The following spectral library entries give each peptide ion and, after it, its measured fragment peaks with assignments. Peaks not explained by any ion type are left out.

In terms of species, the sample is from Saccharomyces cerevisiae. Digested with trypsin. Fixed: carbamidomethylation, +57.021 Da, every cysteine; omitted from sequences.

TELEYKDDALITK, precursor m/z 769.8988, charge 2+
- 130.086 11 y1-NH3
- 136.075 45 immonium Y
- 147.112 30 y1
- 203.102 48 a2
- 213.085 8 b2-H2O
- 230.150 13 y2-H2O
- 231.097 100 b2
- 243.134 22 int. EL
- 248.160 69 y2
- 292.166 10 int. YK
- 302.099 12 int. DDA
- 344.183 25 b3
- 361.246 16 y3
- 415.185 17 int. DDAL
- 473.223 16 b4
- 474.334 11 y4
- 545.367 16 y5
- 654.864 17 y11(2+)
- 775.421 27 y7
- 903.511 26 y8
- 1065.483 29 b9
- 1066.565 46 y9
- 1178.566 24 b10
- 1195.616 32 y10
- 1308.691 11 y11
Conf.: 99%